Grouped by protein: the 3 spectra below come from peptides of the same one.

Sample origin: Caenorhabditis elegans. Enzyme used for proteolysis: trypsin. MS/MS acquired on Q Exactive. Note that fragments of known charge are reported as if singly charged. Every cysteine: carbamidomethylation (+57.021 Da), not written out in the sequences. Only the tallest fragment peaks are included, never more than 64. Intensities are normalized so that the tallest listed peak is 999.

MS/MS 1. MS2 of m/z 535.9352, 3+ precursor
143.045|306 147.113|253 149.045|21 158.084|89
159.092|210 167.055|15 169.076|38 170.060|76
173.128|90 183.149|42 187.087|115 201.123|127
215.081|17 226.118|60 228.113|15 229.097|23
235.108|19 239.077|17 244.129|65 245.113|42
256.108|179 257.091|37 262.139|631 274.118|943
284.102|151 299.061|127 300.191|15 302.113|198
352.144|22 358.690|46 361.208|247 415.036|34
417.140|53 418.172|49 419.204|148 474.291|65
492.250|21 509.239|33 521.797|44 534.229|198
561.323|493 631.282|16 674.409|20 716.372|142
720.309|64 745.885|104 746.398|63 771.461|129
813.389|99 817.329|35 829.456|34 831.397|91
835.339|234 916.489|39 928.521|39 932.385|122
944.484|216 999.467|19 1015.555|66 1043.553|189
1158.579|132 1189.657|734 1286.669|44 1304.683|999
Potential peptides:
* N(+0.98)WDFRDPISLVDK (confident, 99%)
Assignments:
147.113: y1
159.092: imm(W)
173.128: IS-CO internal
201.123: IS internal
244.129: y2-H2O
245.113: y2-NH3
262.139: y2
274.118: a2
284.102: b2-H2O
300.191: SLV internal
302.113: b2
352.144: b5-NH3 2+
361.208: y3
417.140: b3
418.172: b6 2+
419.204: DFR internal
474.291: y4
521.797: y9 2+
534.229: DFRD internal
561.323: y5
674.409: y6
720.309: b5
745.885: y12 2+
771.461: y7
817.329: b6-H2O
835.339: b6
932.385: b7
1189.657: y10
1286.669: y11-H2O
1304.683: y11

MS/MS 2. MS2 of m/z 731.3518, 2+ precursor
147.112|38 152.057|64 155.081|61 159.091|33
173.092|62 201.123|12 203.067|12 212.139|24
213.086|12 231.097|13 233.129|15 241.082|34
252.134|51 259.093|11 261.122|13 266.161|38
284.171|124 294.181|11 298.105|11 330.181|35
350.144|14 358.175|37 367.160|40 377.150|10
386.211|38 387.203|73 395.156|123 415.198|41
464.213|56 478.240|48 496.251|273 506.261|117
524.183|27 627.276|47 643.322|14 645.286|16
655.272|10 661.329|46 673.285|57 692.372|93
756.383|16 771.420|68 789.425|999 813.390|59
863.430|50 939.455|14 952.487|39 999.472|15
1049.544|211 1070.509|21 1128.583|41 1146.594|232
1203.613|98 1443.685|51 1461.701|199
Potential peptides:
* EEGPPYPPVPDHK (confident, 99%)
Assignments:
147.112: y1
155.081: GP internal
213.086: PD internal
231.097: a2
233.129: PY-CO internal
241.082: b2-H2O
252.134: GPP internal
259.093: b2
261.122: PY internal
266.161: y2-H2O
284.171: y2
294.181: PPV internal
298.105: b3-H2O
350.144: PDH internal
358.175: PPY internal
386.211: y7-H2O 2+
395.156: b4-H2O
415.198: GPPY internal
478.240: y4-H2O
496.251: y4
506.261: PPVPD internal
643.322: PPVPDH internal
645.286: a6
655.272: b6-H2O
673.285: b6
692.372: y6
771.420: y7-H2O
789.425: y7
952.487: y8
1049.544: y9
1128.583: y10-H2O
1146.594: y10
1203.613: y11
1461.701: precursor

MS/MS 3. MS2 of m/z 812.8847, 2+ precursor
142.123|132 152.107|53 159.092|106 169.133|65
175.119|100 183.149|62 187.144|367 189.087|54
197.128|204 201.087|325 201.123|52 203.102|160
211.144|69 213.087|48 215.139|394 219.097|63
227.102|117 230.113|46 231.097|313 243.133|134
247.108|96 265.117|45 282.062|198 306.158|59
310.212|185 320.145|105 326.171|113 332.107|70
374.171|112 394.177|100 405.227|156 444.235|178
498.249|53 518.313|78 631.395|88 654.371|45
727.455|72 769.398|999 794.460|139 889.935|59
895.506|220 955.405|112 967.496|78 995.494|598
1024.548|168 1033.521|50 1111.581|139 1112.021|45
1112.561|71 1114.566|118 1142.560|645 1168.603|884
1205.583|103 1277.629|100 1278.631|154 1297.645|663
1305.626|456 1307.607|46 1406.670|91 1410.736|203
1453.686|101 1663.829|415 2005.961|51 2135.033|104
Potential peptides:
* TWRPLDPEFYTEA (confident, 99%)
Assignments:
159.092: imm(W)
201.087: y2-H2O
219.097: y2
320.145: y3
326.171: PLD internal
374.171: PEF internal
444.235: b3
498.249: b8 2+
654.371: b5
769.398: b6
967.496: a8
995.494: b8
1114.566: a9
1142.560: b9
1277.629: a10
1278.631: a10 isotope
1305.626: b10
1406.670: b11

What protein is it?
Serine/threonine-protein phosphatase Pgam5, mitochondrial (pgam-5, Q09422).

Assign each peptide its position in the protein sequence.
NWDFRDPISLVDK (59-71), EEGPPYPPVPDHK (171-183), TWRPLDPEFYTEA (184-196).

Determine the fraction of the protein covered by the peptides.
14% of the protein: 39 of 284 residues.